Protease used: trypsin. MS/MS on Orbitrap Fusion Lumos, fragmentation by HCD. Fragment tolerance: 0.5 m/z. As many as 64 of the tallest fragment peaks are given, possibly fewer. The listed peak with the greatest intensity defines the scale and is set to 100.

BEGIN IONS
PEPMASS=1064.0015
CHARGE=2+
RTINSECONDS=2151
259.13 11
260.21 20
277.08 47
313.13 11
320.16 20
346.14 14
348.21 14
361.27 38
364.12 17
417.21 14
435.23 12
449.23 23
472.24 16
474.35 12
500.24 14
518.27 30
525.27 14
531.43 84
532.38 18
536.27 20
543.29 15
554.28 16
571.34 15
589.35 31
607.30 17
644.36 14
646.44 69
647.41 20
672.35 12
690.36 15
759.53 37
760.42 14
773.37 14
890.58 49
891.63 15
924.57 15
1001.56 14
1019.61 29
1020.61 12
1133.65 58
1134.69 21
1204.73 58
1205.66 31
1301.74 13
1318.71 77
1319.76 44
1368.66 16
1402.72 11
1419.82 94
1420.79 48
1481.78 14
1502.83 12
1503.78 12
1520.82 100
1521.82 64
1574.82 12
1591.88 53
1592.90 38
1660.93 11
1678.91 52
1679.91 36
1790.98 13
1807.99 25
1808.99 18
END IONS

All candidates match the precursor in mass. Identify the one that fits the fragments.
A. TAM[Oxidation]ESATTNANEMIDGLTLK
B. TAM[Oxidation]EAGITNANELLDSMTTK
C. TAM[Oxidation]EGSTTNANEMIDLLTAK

Candidate A: TAM[Oxidation]ESATTNANEMIDGLTLK. Matched ions (b and y): 22 for A, 5 for B and 6 for C.

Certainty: 99%
Ion assignments: 260.21 [y2]; 320.16 [b3]; 361.27 [y3]; 449.23 [b4]; 474.35 [y4]; 518.27 [b5-H2O]; 531.43 [y5]; 532.38 [y5 isotope]; 536.27 [b5]; 589.35 [b6-H2O]; 607.30 [b6]; 646.44 [y6]; 647.41 [y6 isotope]; 690.36 [b7-H2O]; 759.53 [y7]; 760.42 [y7 isotope]; 890.58 [y8]; 891.63 [y8 isotope]; 1001.56 [y9-H2O]; 1019.61 [y9]; 1020.61 [y9 isotope]; 1133.65 [y10]; 1134.69 [y10 isotope]; 1204.73 [y11]; 1205.66 [y11 isotope]; 1301.74 [y12-NH3]; 1318.71 [y12]; 1319.76 [y12 isotope]; 1368.66 [b13]; 1402.72 [y13-NH3]; 1419.82 [y13]; 1420.79 [y13 isotope]; 1481.78 [b14]; 1502.83 [y14-H2O]; 1520.82 [y14]; 1521.82 [y14 isotope]; 1574.82 [y15-NH3]; 1591.88 [y15]; 1592.90 [y15 isotope]; 1660.93 [y16-H2O]; 1678.91 [y16]; 1679.91 [y16 isotope]; 1790.98 [y17-NH3]; 1807.99 [y17]; 1808.99 [y17 isotope]